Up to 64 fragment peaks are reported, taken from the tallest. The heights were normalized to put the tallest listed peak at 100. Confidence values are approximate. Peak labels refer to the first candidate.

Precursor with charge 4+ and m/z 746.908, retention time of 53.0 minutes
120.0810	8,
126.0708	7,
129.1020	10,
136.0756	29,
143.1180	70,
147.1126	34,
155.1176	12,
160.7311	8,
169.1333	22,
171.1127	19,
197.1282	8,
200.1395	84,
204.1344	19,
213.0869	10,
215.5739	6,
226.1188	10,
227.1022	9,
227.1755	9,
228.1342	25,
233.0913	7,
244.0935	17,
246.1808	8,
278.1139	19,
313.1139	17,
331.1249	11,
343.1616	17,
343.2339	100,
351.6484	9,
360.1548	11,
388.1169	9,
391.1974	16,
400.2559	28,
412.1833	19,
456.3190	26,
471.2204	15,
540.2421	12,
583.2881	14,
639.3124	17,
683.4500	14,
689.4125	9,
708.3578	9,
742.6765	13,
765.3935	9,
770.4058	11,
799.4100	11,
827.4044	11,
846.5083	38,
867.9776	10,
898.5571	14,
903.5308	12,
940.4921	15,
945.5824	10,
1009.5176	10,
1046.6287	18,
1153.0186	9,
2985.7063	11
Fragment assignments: {"y1+ +K": 147.1126, "y2+ +V": 246.1808, "y3+ +P": 343.2339, "y4+ +L": 456.3190, "y6+ +NL": 683.4500, "y7+ +Y": 846.5083, "y8+ +V": 945.5824, "y9+ +T": 1046.6287, "b2+ +[Carbamidomethyl]-AV": 228.1342, "b3+ +D": 343.1616, "b4+ +Q": 471.2204, "b7+ +SVL": 770.4058, "y1-H2O+": 129.1020, "b5-H2O+": 540.2421, "b6-H2O+": 639.3124, "a2+": 200.1395, "internal PV-CO": 169.1333, "internal PV": 197.1282, "internal PE": 227.1022, "internal LL": 227.1755, "internal DQ": 244.0935, "internal YN": 278.1139, "internal DQS-H2O": 313.1139, "internal DQS": 331.1249, "internal YNL": 391.1974, "imm Y": 136.0756}
Ranking:
1. [Carbamidomethyl]-AVDQSVLLMRPEAELSAATVYNLLPVK, speculative
Observed mass: 2983.603 Da

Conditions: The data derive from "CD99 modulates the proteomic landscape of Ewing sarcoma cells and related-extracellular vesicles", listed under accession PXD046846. Sample source (organism): Homo sapiens. Recorded for this sample: strain: TC-71; material: extracellular vesicles from cell culture medium; health: Ewing sarcoma; medium: IMDM with 10% vesicle-depleted fetal bovine serum; time: 24 h conditioning; extract: RIPA lysate, tryptic digest. The proteins underwent trypsin digestion. Analysis was carried out on Q Exactive.